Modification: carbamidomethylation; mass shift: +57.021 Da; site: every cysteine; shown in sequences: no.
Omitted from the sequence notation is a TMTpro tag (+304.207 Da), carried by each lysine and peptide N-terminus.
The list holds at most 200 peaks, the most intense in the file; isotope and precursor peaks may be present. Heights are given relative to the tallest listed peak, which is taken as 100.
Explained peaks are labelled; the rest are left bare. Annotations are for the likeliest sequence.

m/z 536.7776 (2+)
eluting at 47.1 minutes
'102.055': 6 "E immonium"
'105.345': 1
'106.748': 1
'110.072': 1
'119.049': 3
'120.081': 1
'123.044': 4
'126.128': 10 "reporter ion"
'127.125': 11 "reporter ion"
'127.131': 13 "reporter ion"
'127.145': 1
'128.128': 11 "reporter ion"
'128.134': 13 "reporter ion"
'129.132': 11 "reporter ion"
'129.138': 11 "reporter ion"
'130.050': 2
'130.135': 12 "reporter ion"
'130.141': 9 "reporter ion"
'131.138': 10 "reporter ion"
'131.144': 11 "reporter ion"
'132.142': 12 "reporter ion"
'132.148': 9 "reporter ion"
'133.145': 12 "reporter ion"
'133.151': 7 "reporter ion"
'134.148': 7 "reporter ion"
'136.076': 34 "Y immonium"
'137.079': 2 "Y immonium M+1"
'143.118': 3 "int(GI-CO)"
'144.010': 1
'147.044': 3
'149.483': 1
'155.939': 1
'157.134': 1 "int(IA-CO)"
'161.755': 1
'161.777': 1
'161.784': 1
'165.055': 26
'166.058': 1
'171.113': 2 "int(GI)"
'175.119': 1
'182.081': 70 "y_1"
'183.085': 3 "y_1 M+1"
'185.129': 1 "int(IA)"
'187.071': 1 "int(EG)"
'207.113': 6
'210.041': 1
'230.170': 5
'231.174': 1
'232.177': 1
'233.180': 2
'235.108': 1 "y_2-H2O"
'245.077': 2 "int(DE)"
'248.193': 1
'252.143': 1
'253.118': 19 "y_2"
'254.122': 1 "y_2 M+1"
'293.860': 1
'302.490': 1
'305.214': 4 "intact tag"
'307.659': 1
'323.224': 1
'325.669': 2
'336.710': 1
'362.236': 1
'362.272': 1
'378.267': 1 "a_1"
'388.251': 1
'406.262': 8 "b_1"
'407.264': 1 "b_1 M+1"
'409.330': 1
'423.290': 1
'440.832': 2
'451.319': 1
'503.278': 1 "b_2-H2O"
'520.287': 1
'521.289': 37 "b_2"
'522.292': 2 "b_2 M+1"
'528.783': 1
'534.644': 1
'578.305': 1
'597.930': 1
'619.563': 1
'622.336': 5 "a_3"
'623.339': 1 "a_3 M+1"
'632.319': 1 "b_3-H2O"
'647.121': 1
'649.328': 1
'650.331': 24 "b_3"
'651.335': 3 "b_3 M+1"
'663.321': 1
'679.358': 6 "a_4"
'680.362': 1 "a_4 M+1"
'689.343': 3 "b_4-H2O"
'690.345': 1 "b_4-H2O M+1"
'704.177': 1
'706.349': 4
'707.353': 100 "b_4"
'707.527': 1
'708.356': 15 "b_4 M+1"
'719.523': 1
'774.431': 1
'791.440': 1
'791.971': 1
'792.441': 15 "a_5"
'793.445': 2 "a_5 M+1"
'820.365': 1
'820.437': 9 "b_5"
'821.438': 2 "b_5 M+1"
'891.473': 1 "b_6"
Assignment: TDEGIAY (99%)
Formula: C41[13C]7H74N8[15N]2O17
Matched intensity: 86%
Cleavages seen: 6 of 6
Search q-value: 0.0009
From protein: Peroxiredoxin-2 (PRDX2, P32119)
Residues: 120-126
Species: Homo sapiens
Order not shown by the fragments: none

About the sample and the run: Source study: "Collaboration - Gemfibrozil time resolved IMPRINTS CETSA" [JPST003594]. Source species: Homo sapiens. Sample conditions: strain: PC3; fraction: 17. Digestion enzyme: trypsin. Recorded with HCD fragmentation (instrument: Q Exactive).